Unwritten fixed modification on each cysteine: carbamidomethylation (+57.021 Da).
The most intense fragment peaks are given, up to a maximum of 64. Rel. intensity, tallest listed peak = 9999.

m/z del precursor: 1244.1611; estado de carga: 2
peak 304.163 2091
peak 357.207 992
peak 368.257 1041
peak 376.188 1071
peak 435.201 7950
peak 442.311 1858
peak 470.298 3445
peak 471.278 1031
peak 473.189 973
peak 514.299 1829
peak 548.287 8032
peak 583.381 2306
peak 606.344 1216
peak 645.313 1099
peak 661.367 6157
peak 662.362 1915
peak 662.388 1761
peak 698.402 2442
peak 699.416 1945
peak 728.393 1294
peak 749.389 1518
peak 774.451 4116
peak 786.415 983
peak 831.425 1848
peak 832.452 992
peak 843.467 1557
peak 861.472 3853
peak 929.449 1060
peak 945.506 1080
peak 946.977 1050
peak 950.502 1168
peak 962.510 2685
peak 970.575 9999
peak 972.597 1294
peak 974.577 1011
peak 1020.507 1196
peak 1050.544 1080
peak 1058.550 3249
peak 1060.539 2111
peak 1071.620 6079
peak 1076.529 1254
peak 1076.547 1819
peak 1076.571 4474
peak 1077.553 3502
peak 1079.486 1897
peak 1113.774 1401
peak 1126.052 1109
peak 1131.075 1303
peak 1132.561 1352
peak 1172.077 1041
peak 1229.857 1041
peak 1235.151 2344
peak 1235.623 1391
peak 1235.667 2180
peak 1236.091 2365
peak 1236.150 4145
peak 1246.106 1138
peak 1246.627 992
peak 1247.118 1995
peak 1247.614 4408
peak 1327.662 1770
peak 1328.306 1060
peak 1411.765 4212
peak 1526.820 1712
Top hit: LIGSVIDYTNPDQTPVLLIMER
How sure: confident
Modified residues: none | Chemical formula: C111H183N27O35S | Calculated monoisotopic mass: 2486.3091 Da | Intensity explained: 54% | Cleavages seen: 14 of 21
Peak identities: 304.163 -> y2, 435.201 -> y3, 470.298 -> b5, 548.287 -> y4, 583.381 -> b6, 661.367 -> y5, 698.402 -> b7, 774.451 -> y6, 843.467 -> b8-H2O, 861.472 -> b8, 962.510 -> b9, 970.575 -> y8, 1050.544 -> y18-NH3^2, 1058.550 -> b10-H2O, 1071.620 -> y9, 1076.571 -> b10, 1131.075 -> y20^2, 1235.151 -> precursor-H2O^2, 1235.667 -> precursor-NH3^2, 1411.765 -> y12

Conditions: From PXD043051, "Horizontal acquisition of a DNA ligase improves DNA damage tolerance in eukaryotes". Biological source: Adineta vaga. Digestion protease: trypsin. Instrument used: timsTOF Pro.